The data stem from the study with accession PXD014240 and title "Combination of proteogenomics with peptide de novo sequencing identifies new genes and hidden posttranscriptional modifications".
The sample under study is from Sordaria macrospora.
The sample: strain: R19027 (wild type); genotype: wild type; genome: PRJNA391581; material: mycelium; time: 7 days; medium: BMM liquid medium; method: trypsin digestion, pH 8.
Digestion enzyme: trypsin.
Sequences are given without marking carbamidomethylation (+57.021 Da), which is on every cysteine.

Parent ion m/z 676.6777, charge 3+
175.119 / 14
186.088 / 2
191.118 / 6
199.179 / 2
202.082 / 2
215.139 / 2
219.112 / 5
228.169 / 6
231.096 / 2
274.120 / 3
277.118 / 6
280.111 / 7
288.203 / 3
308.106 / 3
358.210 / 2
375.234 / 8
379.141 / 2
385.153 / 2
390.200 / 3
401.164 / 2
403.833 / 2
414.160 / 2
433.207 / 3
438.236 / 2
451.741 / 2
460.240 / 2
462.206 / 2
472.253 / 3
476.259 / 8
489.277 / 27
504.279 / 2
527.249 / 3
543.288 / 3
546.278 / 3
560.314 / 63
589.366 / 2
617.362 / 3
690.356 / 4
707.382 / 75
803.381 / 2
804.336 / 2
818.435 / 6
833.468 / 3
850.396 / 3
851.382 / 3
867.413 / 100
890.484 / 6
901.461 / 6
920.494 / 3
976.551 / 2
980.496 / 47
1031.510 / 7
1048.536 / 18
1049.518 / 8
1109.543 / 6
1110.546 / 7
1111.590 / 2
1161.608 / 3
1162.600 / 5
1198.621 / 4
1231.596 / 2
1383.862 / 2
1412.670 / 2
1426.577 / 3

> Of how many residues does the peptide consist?
Its length is 17 residues.

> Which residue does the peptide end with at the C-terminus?
Arginine, symbol R.

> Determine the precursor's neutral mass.
That works out to 2027.011 Da: (m/z − 1.00728) × 3.

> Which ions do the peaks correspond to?
y1 +R = 175.119, y2 +L = 288.203, y4 +NS = 489.277, y5 +A = 560.314, y6 +F = 707.382, y7 +C = 867.413, y8 +L = 980.496, y9 +E = 1109.543, b2 +VK = 228.169, b3 +F = 375.234, b4 +E = 504.279, b5 +L = 617.362, b7 +SN = 818.435, b8(2+) +T = 460.240, b9 +E = 1048.536, b10 +L = 1161.608, y4-NH3 = 472.253, y5-NH3 = 543.288, y6-NH3 = 690.356, y7-NH3 = 850.396, y9-H2O(2+) = 546.278, b3-NH3 = 358.210, b8-H2O = 901.461, b8-NH3(2+) = 451.741, b9-NH3 = 1031.510, a5 = 589.366, int(AN) = 186.088, int(FA-CO) = 191.118, int(SN) = 202.082, int(FA) = 219.112, int(TE) = 231.096, int(LC) = 274.120, int(FE) = 277.118, int(CF-CO) = 280.111, int(CF) = 308.106, int(CFA) = 379.141, int(FEL) = 390.200, y9 isotope = 1110.546

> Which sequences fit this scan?
VKFELSNTELCFANSLR
Match confidence: confident

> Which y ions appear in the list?
y1, y2, y4, y5, y6, y7, y8 and y9.

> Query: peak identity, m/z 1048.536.
m/z 1048.536 = b9; the first 9 residues (VKFELSNTE), charge 1+.